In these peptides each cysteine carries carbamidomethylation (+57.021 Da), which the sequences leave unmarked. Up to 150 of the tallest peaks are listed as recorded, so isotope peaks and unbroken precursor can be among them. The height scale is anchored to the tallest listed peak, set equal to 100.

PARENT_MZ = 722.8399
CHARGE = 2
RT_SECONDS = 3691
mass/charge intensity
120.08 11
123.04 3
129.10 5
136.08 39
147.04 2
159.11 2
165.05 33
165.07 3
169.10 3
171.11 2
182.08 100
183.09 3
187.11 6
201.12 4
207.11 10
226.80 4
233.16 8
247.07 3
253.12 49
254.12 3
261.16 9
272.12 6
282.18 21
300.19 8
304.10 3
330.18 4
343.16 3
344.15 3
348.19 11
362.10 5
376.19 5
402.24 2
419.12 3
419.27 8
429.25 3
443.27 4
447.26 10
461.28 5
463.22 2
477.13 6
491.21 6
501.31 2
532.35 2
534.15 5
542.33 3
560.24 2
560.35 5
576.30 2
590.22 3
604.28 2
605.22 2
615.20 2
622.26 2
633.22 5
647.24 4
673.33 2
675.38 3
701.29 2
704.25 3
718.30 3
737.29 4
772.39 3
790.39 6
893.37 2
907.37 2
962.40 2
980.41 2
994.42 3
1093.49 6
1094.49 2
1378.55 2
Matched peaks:
182.08: y1
253.12: y2
187.11: b2
300.19: b3
447.26: b4
560.35: b5
675.38: b6
790.39: b7
1093.49: b10
169.10: b2-H2O
282.18: b3-H2O
429.25: b4-H2O
542.33: b5-H2O
772.39: b7-H2O
159.11: a2
419.27: a4
532.35: a5
171.11: internal VA
201.12: internal SL
233.16: internal LF-CO
247.07: internal DM
261.16: internal LF
272.12: internal DGV
304.10: internal MDG
330.18: internal SLF-H2O
343.16: internal DGVA
344.15: internal IDD
348.19: internal SLF
362.10: internal DDM
376.19: internal FID
419.12: internal DMDG
461.28: internal SLFI
477.13: internal DDMD
491.21: internal FIDD
120.08: imm(F)
136.08: imm(Y)
183.09: y1 isotope
254.12: y2 isotope
1094.49: b10 isotope
First choice: VSLFIDDMDGVAY (almost certain)
Mods: none
Chemical formula: C65H97N13O22S
Calculated monoisotopic mass: 1443.6592 Da
Share of listed intensity explained: 75%
Bonds covered: 9 of 12
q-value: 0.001

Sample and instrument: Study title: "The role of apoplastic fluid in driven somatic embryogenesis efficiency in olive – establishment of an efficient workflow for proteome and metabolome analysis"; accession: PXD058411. Derived from Olea europaea subsp. europaea. The peptides result from digestion with trypsin. MS instrument: Orbitrap Exploris 240.